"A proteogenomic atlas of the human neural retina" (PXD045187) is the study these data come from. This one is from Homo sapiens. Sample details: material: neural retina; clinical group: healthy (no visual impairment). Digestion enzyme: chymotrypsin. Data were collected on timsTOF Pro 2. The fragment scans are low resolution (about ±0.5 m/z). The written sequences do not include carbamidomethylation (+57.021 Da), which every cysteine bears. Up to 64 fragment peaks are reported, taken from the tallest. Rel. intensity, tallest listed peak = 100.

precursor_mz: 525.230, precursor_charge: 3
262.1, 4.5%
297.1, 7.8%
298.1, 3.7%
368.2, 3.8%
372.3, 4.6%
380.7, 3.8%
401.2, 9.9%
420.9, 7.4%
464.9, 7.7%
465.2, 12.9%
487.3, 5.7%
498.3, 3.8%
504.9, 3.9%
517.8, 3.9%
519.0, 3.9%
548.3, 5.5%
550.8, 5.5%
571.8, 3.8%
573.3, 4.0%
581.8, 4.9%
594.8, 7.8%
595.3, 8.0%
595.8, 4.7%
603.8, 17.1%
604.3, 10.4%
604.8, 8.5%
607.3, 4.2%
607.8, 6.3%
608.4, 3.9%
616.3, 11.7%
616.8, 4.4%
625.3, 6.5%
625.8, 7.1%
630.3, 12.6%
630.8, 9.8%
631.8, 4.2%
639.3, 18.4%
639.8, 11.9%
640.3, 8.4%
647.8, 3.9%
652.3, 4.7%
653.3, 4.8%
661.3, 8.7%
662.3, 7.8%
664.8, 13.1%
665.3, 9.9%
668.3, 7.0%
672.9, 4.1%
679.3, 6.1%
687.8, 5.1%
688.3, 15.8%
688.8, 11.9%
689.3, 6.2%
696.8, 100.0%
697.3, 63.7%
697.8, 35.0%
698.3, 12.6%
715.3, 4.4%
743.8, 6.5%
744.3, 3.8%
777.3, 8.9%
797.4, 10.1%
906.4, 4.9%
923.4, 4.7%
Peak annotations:
297.1  y2
368.2  y3
668.3  y6
797.4  y7
715.3  y12²⁺
743.8  y13²⁺
401.2  b4
548.3  b5
777.3  b7
906.4  b8
517.8  b9²⁺
603.8  b11²⁺
639.3  b12²⁺
696.8  b13²⁺
465.2  b13³⁺
630.3  b12-H2O²⁺
Proposed sequence: SGKQM[Oxidation]NDEKTAADY
How sure: confident, 99%
Modified residues: oxidation on M5; Molecular formula: C63H100N18O27S; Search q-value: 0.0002; Protein's organism: Homo sapiens; Stretches of unproven order: K3-Q4, N6-D7, T10-A11